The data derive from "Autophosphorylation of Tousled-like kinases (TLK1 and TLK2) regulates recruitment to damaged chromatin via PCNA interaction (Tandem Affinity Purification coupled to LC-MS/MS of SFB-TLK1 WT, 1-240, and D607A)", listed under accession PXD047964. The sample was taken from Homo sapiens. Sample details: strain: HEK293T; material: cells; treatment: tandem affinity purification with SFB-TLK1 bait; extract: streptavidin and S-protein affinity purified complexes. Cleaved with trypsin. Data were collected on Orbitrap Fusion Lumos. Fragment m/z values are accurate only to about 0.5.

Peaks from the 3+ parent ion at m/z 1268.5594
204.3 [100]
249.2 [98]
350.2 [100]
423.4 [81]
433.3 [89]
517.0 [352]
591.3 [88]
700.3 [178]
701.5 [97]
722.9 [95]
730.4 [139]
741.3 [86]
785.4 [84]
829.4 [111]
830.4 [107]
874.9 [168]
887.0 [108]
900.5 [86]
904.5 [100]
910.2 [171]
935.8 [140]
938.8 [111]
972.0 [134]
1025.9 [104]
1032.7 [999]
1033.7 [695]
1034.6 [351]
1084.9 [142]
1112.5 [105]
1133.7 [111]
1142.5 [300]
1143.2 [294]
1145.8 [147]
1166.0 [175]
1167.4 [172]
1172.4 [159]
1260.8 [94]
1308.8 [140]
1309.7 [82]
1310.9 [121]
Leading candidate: IM[Oxidation]DDDSYGVDGMDLTSQGAGTYWYLPPEC[Carbamidomethyl]FVVGK via the M+1 peak
Confidence in the match: 0.35
Next best: IMDDDSYGVDGM[Oxidation]DLTSQGAGTYWYLPPEC[Carbamidomethyl]FVVGK via the M+1 peak - 0.20; other - 0.45
The fragments leave the site open.
What each peak is under the best match:
1032.7,y9
1033.7,y9 M+1
517.0,y9²⁺
1145.8,y10
1308.8,y11
935.8,y8
829.4,y13²⁺
204.3,y2
1309.7,y11 M+1